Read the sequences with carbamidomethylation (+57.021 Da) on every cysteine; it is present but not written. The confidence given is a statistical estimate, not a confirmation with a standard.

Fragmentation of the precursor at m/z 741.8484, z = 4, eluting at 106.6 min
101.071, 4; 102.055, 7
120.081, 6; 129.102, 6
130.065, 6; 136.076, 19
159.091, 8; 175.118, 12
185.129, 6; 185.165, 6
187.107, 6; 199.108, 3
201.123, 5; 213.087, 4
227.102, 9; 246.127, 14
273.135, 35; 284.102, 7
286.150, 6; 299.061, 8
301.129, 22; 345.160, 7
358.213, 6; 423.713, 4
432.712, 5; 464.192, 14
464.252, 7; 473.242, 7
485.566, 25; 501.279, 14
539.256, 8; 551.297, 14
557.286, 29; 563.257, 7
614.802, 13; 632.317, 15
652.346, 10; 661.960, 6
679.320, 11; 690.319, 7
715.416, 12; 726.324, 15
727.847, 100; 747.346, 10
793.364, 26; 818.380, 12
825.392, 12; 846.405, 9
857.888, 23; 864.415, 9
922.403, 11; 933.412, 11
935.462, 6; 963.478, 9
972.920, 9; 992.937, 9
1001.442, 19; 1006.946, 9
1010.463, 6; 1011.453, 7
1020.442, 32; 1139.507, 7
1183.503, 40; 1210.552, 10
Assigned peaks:
727.847,y13²⁺
557.286,y10²⁺
793.364,y14²⁺
485.566,y13³⁺
857.888,y15²⁺
1001.442,y18²⁺
551.297,b5
614.802,y11²⁺
715.416,y6
175.118,y1
922.403,y16²⁺
679.320,y12²⁺
963.478,b9
992.937,y18-NH3²⁺
864.415,b8
227.102,internal-PE
846.405,b8-H2O
972.920,y17²⁺
690.319,b13²⁺
473.242,b9-H2O²⁺
464.252,y8²⁺
102.055,a1
358.213,y6²⁺
286.150,b2
187.107,internal-SV
432.712,b8²⁺
423.713,b8-H2O²⁺
213.087,internal-PD
199.108,internal-PE-CO
Best candidate: ERPPAPESVGTEEMPEDGEPDAAELRR 99%
Calculated monoisotopic mass: 2963.3567 Da
Precursor mass error: +2.6 ppm
Explained intensity: 50%
Bond coverage: 15 of 26
Source protein: E3 ubiquitin-protein ligase synoviolin (SYVN1, Q86TM6)
Precursor neutral mass: 2963.364 Da
Order taken from the database: E1-R2, P3-A5, P6-S8, G18-E19, P20-D21, A22-R26

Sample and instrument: The sample was sourced from Homo sapiens. Fragmentation | HCD.